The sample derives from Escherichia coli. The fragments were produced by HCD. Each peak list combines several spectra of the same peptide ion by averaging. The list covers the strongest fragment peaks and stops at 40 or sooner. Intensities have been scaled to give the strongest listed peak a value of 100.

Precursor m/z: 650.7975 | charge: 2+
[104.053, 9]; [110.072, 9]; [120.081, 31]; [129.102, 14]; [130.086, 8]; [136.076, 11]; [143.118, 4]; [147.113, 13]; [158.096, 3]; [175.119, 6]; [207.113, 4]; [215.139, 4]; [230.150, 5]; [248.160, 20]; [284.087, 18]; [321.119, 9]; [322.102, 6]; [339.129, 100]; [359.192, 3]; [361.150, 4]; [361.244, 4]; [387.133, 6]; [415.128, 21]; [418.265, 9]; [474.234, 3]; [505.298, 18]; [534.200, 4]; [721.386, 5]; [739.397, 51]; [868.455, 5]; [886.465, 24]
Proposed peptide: Q[-17.0265]N[+0.9840]GMFSFSGLTK
Confidence: 99%
Other candidates: none close
Modifications: cyclisation to pyroglutamate on Q1 and deamidation on N2
Formula: C58H85N13O19S
Share of listed intensity explained: 62%
Backbone bonds with an ion: 8 of 11
Protein: Aspartate aminotransferase (aspC, P00509)
Peak identities: [(104.053, "imm M"), (120.081, "imm F"), (129.102, "y1-H2O"), (130.086, "y1-NH3"), (147.113, "y1"), (215.139, "LT internal"), (230.150, "y2-H2O"), (248.160, "y2"), (284.087, "b3"), (359.192, "SGLT internal"), (361.244, "y3"), (387.133, "a4"), (415.128, "b4"), (418.265, "y4"), (505.298, "y5"), (721.386, "y7-H2O"), (739.397, "y7"), (868.455, "y8-H2O"), (886.465, "y8")]